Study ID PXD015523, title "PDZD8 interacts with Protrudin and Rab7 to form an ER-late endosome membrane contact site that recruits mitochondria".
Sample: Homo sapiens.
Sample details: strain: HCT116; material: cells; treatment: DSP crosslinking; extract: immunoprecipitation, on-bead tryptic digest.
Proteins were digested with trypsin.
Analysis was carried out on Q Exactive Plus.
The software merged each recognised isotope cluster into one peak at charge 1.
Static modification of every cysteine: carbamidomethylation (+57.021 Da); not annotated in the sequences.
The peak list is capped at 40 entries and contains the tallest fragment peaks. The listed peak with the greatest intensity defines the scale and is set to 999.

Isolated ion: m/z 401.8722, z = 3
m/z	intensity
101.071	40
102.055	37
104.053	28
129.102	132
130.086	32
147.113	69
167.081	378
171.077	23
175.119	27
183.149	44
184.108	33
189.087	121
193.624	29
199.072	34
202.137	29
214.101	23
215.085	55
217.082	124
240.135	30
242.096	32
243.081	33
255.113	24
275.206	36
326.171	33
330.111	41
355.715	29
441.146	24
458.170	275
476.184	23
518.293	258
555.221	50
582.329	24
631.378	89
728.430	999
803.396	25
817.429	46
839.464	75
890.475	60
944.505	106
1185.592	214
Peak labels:
m/z 101.071: a1
m/z 102.055: imm. E
m/z 104.053: imm. M
m/z 129.102: y1-H2O
m/z 130.086: y1-NH3
m/z 147.113: y1
m/z 189.087: int. SE-CO
m/z 193.624: y3-NH3++
m/z 199.072: int. SE-H2O
m/z 202.137: y3++
m/z 217.082: int. SE
m/z 242.096: b2-H2O
m/z 243.081: b2-NH3
m/z 275.206: y2
m/z 326.171: int. PLD
m/z 330.111: b3-NH3
m/z 355.715: y6-H2O++
m/z 458.170: b4-H2O
m/z 476.184: b4
m/z 518.293: y4
m/z 555.221: b5-H2O
m/z 582.329: int. PLDQK
m/z 631.378: y5
m/z 728.430: y6
m/z 839.464: y7-H2O
m/z 944.505: y8
Candidates, best first:
* QMSEPLDQKK | 99%
Mods: none
Error: -1.5 ppm
Intensity explained: 73%
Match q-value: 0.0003
Measured neutral mass: 1202.595 Da
Order not fixed by the main ion series: Q1-M2, S3-E4